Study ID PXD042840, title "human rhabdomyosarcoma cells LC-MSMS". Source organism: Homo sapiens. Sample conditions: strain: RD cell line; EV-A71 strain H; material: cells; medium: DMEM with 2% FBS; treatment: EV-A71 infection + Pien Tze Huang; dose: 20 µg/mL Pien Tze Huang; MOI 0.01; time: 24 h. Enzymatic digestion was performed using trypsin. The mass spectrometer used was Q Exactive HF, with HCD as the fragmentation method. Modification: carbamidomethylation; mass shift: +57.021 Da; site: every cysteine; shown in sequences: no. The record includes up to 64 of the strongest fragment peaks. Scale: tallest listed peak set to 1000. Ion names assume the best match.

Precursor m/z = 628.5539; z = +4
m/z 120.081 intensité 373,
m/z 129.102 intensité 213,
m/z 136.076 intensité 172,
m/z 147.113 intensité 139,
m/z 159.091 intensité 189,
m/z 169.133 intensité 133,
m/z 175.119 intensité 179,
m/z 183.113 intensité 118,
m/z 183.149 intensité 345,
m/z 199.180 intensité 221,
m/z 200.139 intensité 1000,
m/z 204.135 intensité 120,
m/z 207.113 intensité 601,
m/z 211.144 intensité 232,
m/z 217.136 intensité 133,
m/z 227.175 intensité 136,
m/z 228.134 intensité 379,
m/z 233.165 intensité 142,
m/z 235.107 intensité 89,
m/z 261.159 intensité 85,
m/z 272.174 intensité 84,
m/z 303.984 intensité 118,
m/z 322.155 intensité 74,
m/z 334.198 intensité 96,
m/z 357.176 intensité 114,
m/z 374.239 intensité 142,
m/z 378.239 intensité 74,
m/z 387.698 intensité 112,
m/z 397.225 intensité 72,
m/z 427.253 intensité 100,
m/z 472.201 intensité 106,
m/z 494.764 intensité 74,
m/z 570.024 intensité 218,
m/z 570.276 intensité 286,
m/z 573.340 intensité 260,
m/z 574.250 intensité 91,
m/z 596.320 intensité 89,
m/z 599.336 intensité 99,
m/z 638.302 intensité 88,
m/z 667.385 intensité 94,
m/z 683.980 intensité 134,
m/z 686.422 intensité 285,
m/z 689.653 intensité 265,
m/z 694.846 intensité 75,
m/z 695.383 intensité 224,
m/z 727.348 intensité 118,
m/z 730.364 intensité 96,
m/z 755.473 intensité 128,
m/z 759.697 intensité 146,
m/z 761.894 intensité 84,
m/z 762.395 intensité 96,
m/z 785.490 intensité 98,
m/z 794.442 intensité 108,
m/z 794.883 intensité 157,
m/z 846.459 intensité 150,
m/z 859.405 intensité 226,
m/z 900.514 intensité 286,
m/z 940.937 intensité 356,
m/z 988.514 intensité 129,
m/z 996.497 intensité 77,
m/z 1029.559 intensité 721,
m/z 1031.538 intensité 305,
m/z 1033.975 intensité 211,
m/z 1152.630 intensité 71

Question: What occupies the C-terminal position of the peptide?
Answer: Residue: arginine (R).

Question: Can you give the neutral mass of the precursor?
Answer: Multiplying (m/z − 1.00728) by 4 gives a neutral mass of 2510.186 Da.

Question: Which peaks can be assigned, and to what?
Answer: 207.113 a2, 120.081 F immonium, 940.937 y15(2+), 570.276 y18(4+)+i, 689.653 y16(3+), 859.405 y14(2+), 570.024 y18(4+), 1033.975 y16(2+), 159.091 W immonium, 175.119 y1, 136.076 Y immonium, 794.883 y13(2+), 759.697 y18(3+), 727.348 y17(3+), 387.698 y6(2+), 730.364 y12(2+), 574.250 y9(2+), 235.107 b2, 638.302 y10(2+), 694.846 y11(2+), 397.225 int. PLW

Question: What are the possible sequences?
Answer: SFPLWYEEALKDEEERAQDR
Est. probability: 99%
Probably mixed in: NIEDVIAQGIGK [z=2] - 147.113 y1, 204.135 y2, 228.134 b2, 357.176 b3, 374.239 y4, 472.201 b4, 573.340 y6, 686.422 y7, 785.490 y8, 900.514 y9, 1029.559 y10